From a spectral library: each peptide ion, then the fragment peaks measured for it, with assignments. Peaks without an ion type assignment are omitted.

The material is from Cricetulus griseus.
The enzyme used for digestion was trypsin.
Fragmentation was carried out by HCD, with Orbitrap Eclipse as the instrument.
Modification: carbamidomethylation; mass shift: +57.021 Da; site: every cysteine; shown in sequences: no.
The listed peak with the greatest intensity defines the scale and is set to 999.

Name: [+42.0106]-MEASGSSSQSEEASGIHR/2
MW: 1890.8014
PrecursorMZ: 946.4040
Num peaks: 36
174.0571 464 b1
175.1179 438 y1
303.0986 950 b2
312.1759 519 y2
374.1375 999 b3
443.1581 152 b4-H2O
461.1686 299 b4
482.2807 255 y4
500.1760 457 b5-H2O
518.1893 100 b5
569.3114 276 y5
587.2130 207 b6-H2O
600.7855 165 y11^2
605.2152 171 b6
640.3502 335 y6
674.2396 156 b7-H2O
687.8041 117 y13^2
707.3123 104 y14-H2O^2
750.8366 147 y15-H2O^2
759.8457 522 y15^2
769.3895 427 y7
786.3476 142 y16-H2O^2
795.3629 363 y16^2
850.8770 289 y17-H2O^2
859.8792 254 y17^2
898.4296 411 y8
937.4019 543 parent-H2O^2
985.4688 915 y9
994.3735 118 b10
1113.5292 398 y10
1200.5535 703 y11
1287.5863 820 y12
1374.6356 469 y13
1431.6335 748 y14
1518.6621 799 y15
1589.7358 159 y16
Chance of being right: 0.99

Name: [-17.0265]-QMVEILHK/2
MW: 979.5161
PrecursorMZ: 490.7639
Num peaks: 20
104.0525 358 imm(M)
110.0708 505 imm(H)
129.1019 602 y1-H2O
130.0861 249 y1-NH3
147.1123 691 y1
215.0845 225 a2
243.0797 94 b2
266.1599 252 y2-H2O
284.1713 615 y2
311.1890 214 y5-H2O^2
314.1533 197 a3
342.1483 443 b3
369.7293 305 y6^2
397.2556 518 y3
471.1874 378 b4
493.2761 96 EILH internal
510.3399 737 y4
621.3705 381 y5-H2O
639.3818 999 y5
738.4456 333 y6
Chance of being right: 0.99

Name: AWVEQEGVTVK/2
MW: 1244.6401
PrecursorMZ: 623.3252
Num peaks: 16
130.0855 192 y1-NH3
147.1124 389 y1
159.0912 196 imm(W)
230.1282 480 a2
246.1806 43 y2
258.1229 999 b2
347.2293 153 y3
357.1890 89 b3
503.3188 134 y5
614.3270 50 parent-H2O^2
632.3613 158 y6
760.4196 234 y7
871.4559 102 y8-H2O
889.4593 607 y8
988.5293 668 y9
1082.5048 51 b10-NH3
Chance of being right: 0.99